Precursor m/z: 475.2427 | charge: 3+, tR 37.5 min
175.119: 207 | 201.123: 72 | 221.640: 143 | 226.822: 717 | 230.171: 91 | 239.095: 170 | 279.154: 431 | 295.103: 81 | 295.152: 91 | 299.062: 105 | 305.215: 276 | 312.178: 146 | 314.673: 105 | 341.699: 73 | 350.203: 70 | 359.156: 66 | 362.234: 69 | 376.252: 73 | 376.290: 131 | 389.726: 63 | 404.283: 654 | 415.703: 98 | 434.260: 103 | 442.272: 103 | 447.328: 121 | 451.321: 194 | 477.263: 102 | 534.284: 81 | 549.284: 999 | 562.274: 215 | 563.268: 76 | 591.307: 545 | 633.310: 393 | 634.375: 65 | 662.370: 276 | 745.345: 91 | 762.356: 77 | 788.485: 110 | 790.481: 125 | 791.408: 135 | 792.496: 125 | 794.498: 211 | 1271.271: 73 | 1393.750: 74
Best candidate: [TMTpro]-EDLEASYHR - near certain, 99%
Molecular formula: C55[13C]7H95N15[15N]2O21
Theoretical neutral mass: 1422.7064 Da
Source protein: beta-N-acetylhexosaminidase (bglX2, Q6MRE1)
Residues: 314-322
Neutral mass: 1422.706 Da
Order not shown by the fragments: S6-Y7
Labelled peaks:
y1 175.119
y2 312.178
y4 562.274
y5 633.310
y6 762.356
b1 434.260
b2 549.284
b3 662.370
b4 791.408
y2-NH3 295.152
a3 634.375
cleaved tag 305.215

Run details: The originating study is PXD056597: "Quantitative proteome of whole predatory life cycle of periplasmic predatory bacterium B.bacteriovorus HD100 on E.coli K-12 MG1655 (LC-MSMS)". The sample was prepared from Bdellovibrio bacteriovorus HD100. Recorded for this sample: strain: HD100 and K-12 MG1655; material: cell pellet; genotype: wild type; medium: Ca/HEPES buffer. Proteins were cut into peptides with trypsin. The measurements were made on Orbitrap Fusion Lumos.